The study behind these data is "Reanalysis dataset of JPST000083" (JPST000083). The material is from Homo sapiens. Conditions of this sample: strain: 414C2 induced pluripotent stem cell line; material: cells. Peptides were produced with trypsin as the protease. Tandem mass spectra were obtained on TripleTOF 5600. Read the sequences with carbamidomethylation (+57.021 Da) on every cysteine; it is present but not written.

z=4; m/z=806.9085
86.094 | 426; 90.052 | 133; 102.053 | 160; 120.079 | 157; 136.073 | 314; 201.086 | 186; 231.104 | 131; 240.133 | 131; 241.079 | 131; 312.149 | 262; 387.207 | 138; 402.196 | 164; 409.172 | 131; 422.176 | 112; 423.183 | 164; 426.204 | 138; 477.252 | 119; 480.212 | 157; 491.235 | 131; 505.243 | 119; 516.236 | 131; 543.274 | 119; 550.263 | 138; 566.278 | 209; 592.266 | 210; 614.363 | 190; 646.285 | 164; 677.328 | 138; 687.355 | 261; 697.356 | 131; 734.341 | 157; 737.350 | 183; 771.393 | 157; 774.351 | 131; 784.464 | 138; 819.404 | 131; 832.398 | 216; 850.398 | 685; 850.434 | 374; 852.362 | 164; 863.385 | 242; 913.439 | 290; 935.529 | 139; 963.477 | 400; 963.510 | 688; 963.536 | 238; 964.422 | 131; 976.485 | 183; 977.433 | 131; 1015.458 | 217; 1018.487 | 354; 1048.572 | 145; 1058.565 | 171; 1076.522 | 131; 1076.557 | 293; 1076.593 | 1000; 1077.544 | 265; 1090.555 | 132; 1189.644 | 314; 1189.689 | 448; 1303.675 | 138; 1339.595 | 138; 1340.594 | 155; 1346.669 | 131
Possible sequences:
1) KGTDGVEYLLIPVDNGTLTDFLEKEEEEA, 0.60
Fragment ions: immonium L/I at 86.09; immonium F at 120.08; immonium Y at 136.07; y2-H2O at 201.09; b4 at 402.20; y7-H2O++ at 423.18; y8-NH3++ at 480.21; b8-H2O at 832.40; b8 at 850.40; b9 at 963.48; y18++ at 1018.49; a10 at 1048.57; b10-H2O at 1058.57; b10 at 1076.56; b11 at 1189.64; y11 at 1339.60; y11 13C at 1340.59